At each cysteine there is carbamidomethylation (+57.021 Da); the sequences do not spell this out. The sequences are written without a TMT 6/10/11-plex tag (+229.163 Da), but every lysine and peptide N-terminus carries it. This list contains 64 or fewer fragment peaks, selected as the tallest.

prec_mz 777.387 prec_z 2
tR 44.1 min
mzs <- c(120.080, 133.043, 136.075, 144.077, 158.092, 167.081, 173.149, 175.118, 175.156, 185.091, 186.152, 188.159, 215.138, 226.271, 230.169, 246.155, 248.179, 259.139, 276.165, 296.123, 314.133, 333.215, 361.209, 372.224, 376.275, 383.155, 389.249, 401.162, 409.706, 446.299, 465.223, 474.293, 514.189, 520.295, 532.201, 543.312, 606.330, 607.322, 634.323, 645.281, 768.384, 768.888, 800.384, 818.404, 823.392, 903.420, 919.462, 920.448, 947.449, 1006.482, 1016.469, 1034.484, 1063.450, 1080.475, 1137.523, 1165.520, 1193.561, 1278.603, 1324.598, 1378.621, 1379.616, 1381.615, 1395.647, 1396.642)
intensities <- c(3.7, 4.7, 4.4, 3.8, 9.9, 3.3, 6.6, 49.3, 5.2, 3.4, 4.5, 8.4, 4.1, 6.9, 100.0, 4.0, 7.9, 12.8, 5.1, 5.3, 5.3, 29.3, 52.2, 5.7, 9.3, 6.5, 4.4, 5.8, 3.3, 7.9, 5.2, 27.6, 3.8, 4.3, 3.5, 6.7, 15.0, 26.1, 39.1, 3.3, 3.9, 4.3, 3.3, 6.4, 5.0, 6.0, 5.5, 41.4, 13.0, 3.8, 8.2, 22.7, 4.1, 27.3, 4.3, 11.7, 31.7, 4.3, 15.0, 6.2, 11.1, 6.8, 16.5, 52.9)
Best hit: MLCPSESMLTR
Estimated probability: 0.99
Mods: only the fixed ones
Elemental formula: C61[13C]4H113N16[15N]O20S3
Calculated monoisotopic mass: 1552.7614 Da
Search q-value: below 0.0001
Protein match: CBP80/20-dependent translation initiation factor (CTIF, O43310)
Taxon: Homo sapiens
Order not shown by the fragments: none
Fragment ions: 133.043: Imm-C(cam), 158.092: y1-17, 167.081: internal PS-18, 175.118: y1, 185.091: internal PS, 215.138: internal LT, 230.169: intact tag, 259.139: y2-17, 276.165: y2, 296.123: internal PSE-18, 314.133: internal PSE, 333.215: a1, 361.209: b1, 372.224: y3-17, 389.249: y3, 401.162: internal PSES, 446.299: a2, 474.293: b2, 606.330: a3, 607.322: y5, 634.323: b3, 768.384: precursor-18^2+, 768.888: precursor-18^2+ isotope, 818.404: b5, 823.392: y7, 903.420: y8-17, 920.448: y8, 947.449: b6, 1006.482: a7, 1016.469: b7-18, 1034.484: b7, 1063.450: y9-17, 1080.475: y9, 1137.523: a8, 1165.520: b8, 1193.561: y10, 1278.603: b9

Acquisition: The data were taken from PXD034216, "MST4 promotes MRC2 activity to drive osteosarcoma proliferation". The sample analysed here came from Homo sapiens. Sample details: strain: SaOS-2; material: osteosarcoma cells; tmt mix: MST4 overexpression and empty vector control, three replicates each. Cleavage enzyme: trypsin. Spectra from Orbitrap Fusion, fragmentation method HCD.